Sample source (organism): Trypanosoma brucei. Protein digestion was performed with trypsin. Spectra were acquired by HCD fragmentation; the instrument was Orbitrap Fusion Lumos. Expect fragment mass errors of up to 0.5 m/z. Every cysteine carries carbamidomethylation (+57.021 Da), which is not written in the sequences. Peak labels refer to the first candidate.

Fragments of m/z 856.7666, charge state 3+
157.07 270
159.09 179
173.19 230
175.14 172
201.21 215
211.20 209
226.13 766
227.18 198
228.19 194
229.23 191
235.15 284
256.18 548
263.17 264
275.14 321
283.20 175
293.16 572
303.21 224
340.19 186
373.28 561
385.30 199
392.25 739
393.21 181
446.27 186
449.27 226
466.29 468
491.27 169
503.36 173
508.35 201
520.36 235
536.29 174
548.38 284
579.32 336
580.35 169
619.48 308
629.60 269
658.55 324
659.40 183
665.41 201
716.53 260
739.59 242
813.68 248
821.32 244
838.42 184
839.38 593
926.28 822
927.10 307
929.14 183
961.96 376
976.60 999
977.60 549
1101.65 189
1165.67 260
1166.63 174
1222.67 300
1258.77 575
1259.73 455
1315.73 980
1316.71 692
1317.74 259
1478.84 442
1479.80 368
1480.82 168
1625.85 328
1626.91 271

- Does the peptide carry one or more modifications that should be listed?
  No modification to report.

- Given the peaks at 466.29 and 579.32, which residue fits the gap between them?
  That is a gap of 113.03, so it matches leucine or isoleucine (L/I) (residue mass 113.08).

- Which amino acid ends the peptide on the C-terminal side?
  Residue: arginine (R).

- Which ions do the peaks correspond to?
  175.14 → y1+ +R
303.21 → y3+ +AG
466.29 → y4+ +Y
579.32 → y5+ +I
716.53 → y6+ +H
976.60 → y8+ +PY
1258.77 → y11+ +PGQ
1315.73 → y12+ +G
658.55 → y12++
1478.84 → y13+ +Y
1625.85 → y14+ +F
813.68 → y14++
926.28 → y16++ +PQ
961.96 → y17++ +A
256.18 → b3+ +GVV
548.38 → b5+ +YE
449.27 → y4-NH3+
520.36 → a5+
157.07 → b2+ or y1-H2O+
580.35 → y5+ 13C
977.60 → y8+ 13C
1259.73 → y11+ 13C
1316.71 → y12+ 13C
1479.80 → y13+ 13C
1626.91 → y14+ 13C

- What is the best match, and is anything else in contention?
  GVVYEVAPQFYGPGQPYHIYAGR
P(correct): 0.99

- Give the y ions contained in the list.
  y1, y3, y4, y5, y6, y8, y11, y12, y13, y14, y16 and y17.